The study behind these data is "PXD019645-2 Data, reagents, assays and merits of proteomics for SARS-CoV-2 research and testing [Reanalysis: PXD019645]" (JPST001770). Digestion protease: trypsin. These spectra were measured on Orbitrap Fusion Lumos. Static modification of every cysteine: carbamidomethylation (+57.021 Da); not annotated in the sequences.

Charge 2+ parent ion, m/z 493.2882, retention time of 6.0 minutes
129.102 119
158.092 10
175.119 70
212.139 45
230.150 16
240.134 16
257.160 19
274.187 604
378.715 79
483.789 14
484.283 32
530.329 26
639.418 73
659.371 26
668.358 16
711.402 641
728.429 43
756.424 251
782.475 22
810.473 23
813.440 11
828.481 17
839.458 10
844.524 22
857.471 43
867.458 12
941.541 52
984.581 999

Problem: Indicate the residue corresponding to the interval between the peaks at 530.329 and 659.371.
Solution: The gap is 129.042, which matches glutamate (E), residue mass 129.043.

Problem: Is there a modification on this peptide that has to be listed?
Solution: No.

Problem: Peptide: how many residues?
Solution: Number of residues: 8.

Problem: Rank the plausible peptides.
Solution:
1. KTPEELLR (very strong, 99%)

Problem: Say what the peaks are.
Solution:
175.119 y_1
530.329 y_4
659.371 y_5
756.424 y_6
378.715 y_6^2+
857.471 y_7
230.150 b_2
158.092 y_1-17
839.458 y_7-18
212.139 b_2-18
484.283 parent-18^2+

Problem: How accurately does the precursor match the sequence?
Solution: The calculated value is m/z 493.2875, and the resulting error is +1.5 ppm.

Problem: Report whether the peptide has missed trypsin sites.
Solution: missed=1; after K1.

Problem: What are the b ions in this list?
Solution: b2.

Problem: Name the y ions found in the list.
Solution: y1, y4, y5, y6 and y7.